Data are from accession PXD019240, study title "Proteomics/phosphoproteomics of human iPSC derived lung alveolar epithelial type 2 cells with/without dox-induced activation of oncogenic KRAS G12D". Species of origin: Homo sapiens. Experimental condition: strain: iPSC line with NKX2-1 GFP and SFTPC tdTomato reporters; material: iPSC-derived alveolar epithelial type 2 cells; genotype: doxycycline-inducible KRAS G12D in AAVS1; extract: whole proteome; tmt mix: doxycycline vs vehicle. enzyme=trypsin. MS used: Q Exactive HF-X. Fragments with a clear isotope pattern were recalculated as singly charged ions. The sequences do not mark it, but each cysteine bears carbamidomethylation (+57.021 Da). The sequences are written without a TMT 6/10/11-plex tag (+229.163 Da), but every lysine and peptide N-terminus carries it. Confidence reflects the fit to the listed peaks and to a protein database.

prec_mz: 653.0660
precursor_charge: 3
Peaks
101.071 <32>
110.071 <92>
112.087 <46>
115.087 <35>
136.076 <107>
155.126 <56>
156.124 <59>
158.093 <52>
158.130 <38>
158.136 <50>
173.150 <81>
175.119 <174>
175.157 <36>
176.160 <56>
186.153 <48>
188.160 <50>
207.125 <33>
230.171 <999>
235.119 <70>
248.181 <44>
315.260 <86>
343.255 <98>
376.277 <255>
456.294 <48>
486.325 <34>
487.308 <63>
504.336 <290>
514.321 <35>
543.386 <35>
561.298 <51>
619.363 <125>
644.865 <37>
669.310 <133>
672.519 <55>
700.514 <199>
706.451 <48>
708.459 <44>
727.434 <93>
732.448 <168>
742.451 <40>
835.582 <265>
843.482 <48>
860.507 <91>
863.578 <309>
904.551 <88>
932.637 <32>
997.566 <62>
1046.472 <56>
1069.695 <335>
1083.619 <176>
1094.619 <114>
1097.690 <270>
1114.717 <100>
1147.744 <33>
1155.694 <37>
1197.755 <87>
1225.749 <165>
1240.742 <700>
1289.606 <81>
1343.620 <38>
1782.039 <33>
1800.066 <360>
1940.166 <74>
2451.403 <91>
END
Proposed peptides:
  IKYPHQLDQK (high)
PTMs: only the fixed ones
Monoisotopic mass: 1956.1765 Da
Explained intensity: 57%
Bonds covered: 9 of 9
Order taken from the database: none
Identified fragments: 101.071 = imm(Q), 110.071 = imm(H), 136.076 = imm(Y), 230.171 = intact tag, 315.260 = a1, 343.255 = b1, 376.277 = y1, 486.325 = y2-18, 487.308 = y2-17, 504.336 = y2, 619.363 = y3, 672.519 = a2, 700.514 = b2, 727.434 = b8^2+, 732.448 = y4, 835.582 = a3, 843.482 = y5-17, 860.507 = y5, 863.578 = b3, 997.566 = y6, 1069.695 = a5, 1094.619 = y7, 1097.690 = b5, 1197.755 = a6, 1225.749 = b6